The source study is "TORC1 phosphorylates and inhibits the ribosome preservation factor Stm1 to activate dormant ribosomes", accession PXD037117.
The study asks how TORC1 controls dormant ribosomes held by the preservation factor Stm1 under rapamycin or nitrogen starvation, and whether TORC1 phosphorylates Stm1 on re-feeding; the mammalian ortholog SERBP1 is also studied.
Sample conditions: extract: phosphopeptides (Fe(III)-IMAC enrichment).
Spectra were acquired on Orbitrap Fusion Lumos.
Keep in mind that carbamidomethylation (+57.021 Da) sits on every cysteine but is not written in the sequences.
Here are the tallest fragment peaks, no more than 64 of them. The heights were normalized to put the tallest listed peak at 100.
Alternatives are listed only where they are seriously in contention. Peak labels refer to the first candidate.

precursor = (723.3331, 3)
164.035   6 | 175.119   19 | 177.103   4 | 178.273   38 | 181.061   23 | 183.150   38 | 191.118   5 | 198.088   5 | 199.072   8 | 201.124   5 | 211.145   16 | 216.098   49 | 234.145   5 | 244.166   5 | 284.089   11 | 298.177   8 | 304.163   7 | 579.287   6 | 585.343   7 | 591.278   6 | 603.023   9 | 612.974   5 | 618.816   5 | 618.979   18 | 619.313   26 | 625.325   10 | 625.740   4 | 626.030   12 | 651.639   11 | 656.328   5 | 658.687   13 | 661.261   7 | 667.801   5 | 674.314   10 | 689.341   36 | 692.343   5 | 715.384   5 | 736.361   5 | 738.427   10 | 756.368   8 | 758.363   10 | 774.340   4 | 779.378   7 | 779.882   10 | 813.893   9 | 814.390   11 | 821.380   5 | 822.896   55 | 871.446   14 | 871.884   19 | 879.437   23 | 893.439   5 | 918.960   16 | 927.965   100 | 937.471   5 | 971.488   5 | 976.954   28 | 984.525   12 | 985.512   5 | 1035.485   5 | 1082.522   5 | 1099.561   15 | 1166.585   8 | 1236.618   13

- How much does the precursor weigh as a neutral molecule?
  2166.977 Da, where the mass equals 3 times (m/z − 1.00728).

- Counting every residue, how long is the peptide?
  18 residues in total.

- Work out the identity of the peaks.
  175.119 -> y1 +R; 304.163 -> y2 +E; 689.341 -> y5 +PCK; 667.801 -> y10 2+; 871.884 -> y14 2+; 976.954 -> y16 2+ +PL; 651.639 -> y16 3+; 216.098 -> b2 +SQ; 758.363 -> y6-H3PO4; 871.446 -> y7-H3PO4; 984.525 -> y8-H3PO4; 1099.561 -> y9-H3PO4; 1236.618 -> y10-H3PO4; 618.816 -> y10-H3PO4 2+; 692.343 -> y11-H3PO4 2+; 779.378 -> y13-H3PO4 2+; 822.896 -> y14-H3PO4 2+; 879.437 -> y15-H3PO4 2+; 927.965 -> y16-H3PO4 2+; 198.088 -> b2-H2O; 199.072 -> b2-NH3; 591.278 -> b11-H2O 2+; 183.150 -> int PL-CO; 201.124 -> int LS; 211.145 -> int PL; 298.177 -> int PLS; 619.313 -> int PLSSSF; 779.882 -> y13-H3PO4 2+ M+1; 985.512 -> y8-H3PO4 M+1

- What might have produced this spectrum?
  SQPLSSSFHDILS(ph)PCKER
Posterior probability: 0.99